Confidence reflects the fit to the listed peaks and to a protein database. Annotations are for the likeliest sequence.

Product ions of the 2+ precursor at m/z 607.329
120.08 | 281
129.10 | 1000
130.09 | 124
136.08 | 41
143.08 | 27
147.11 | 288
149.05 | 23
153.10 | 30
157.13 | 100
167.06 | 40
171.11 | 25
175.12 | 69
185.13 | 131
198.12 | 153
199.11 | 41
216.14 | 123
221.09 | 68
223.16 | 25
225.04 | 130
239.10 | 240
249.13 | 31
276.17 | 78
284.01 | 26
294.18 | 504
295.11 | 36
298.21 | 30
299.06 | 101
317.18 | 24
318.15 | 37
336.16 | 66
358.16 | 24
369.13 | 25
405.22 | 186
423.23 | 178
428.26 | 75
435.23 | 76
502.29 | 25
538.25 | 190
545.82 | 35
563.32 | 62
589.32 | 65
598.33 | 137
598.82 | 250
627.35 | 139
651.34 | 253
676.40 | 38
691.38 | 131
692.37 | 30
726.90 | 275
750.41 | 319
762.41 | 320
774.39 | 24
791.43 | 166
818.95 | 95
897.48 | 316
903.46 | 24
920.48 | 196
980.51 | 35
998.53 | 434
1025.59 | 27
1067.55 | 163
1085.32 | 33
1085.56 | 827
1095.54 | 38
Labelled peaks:
ion	m/z
y1 +K	147.11
y2 +F	294.18
y3 +E	423.23
y4 +D	538.25
y5 +L	651.34
y6 +V	750.41
y7 +F	897.48
y8 +T	998.53
y9 +S	1085.56
b2 +KS	216.14
b3 +T	317.18
b5 +FV	563.32
b6 +L	676.40
b7 +D	791.43
b8 +E	920.48
b9 +F	1067.55
y1-H2O	129.10
y1-NH3	130.09
y2-H2O	276.17
y3-H2O	405.22
y8-H2O	980.51
b2-H2O	198.12
b2-NH3	199.11
b8-NH3	903.46
prec-H2O(2+)	598.33
prec-NH3(2+)	598.82
int(TF)	249.13
int(STF-H2O)	318.15
int(STF)	336.16
int(LDE)	358.16
int(STFV)	435.23
Imm-F	120.08
Proposed peptide: KSTFVLDEFK (prob. 99%)
Modified residues: none
Elemental formula: C57H88N12O17
Calculated mass: 1212.6390 Da
Matched intensity: 73%
Bonds covered: 9 of 9
Organism: Homo sapiens
Neutral mass: 1212.643 Da
Order not fixed by the main ion series: none

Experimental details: Material from Homo sapiens was analysed. Peptide fragmentation: HCD.